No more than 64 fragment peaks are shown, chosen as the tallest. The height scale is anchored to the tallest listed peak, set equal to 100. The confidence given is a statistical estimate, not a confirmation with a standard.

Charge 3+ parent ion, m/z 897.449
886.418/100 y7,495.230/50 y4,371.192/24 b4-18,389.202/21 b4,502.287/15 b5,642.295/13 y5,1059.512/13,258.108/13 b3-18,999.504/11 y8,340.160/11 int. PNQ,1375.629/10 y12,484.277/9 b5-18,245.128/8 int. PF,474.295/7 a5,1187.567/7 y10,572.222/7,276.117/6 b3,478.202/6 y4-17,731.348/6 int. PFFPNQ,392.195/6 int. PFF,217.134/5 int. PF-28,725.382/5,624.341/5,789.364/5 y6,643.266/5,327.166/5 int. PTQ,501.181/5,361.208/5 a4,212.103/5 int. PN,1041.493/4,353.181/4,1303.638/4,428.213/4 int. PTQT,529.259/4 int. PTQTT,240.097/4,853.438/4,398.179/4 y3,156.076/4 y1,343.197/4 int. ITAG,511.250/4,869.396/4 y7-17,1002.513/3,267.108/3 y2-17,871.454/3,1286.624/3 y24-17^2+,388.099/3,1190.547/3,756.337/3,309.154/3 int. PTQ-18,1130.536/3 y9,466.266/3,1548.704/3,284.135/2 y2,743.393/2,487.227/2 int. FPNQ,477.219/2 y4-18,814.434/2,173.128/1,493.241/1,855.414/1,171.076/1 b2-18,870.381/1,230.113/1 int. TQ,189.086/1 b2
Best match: TSSLIPTQTTITAGMGMLPFFPNQH
Posterior probability: 99%
Molecular formula: C120H188N30O36S2; Theoretical neutral mass: 2689.3244 Da; Matched intensity: 80%; Bond coverage: 15 of 24; Precursor neutral mass: 2689.325 Da; Specificity: one end was not made by the enzyme; Stretches of unproven order: T1-S2, P6-A13, G14-M15

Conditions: The sample originates from Homo sapiens. The sample: strain: LS174T; material: colon epithelial cell line. Protease used: trypsin. Acquired on Q Exactive. Multiply charged fragments may be listed at their singly charged m/z, since the data were charge-deconvoluted.